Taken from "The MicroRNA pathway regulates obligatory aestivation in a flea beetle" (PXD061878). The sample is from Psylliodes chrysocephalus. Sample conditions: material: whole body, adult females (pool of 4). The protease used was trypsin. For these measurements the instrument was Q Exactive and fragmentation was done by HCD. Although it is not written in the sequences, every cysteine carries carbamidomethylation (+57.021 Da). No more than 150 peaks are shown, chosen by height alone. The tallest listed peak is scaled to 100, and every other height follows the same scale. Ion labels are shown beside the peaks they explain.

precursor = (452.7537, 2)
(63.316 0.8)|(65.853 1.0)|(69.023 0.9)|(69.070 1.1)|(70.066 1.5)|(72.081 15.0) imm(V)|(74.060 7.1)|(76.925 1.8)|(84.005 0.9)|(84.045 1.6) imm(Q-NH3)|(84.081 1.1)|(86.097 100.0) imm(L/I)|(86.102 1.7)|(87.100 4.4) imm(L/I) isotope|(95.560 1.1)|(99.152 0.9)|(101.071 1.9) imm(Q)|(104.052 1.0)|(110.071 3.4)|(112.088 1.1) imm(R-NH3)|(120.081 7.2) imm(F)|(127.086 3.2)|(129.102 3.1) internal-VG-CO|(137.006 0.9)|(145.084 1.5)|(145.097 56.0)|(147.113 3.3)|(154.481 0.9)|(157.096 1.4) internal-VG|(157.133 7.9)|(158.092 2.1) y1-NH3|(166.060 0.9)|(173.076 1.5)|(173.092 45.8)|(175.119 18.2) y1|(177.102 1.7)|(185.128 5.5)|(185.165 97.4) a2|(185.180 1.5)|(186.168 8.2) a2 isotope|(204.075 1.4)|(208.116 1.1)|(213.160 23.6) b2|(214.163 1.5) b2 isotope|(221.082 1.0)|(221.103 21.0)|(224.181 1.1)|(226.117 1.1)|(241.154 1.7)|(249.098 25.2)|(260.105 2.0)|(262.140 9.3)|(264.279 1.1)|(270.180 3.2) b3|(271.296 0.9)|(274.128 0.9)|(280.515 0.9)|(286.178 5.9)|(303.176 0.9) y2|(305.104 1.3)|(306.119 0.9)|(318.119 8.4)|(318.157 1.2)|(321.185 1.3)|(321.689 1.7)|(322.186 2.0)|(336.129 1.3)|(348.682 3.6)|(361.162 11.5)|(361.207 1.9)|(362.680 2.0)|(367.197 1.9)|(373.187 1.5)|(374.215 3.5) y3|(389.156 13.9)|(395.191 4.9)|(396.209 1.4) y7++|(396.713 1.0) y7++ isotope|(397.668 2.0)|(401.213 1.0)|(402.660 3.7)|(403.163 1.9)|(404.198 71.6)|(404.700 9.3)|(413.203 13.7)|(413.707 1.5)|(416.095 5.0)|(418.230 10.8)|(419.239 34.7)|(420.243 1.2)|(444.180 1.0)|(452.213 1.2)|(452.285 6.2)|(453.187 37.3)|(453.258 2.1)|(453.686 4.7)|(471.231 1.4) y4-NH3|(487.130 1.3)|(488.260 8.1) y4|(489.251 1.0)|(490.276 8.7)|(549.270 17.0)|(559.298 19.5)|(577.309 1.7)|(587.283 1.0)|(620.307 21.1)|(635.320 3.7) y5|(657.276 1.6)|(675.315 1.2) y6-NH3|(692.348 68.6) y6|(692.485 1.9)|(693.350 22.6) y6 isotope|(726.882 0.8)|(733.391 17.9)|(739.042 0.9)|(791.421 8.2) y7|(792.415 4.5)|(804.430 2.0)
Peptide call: IVGFNAQR, probability 0.99
Molecular formula: C40H65N13O11 | Backbone bonds with an ion: 7 of 7 | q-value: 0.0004 | Protein: Glycerol-3-phosphate dehydrogenase [NAD(+)] (PSYICH_LOCUS12069, A0A9P0GG49) | Residues: 91-98 | Measured neutral mass: 903.493 Da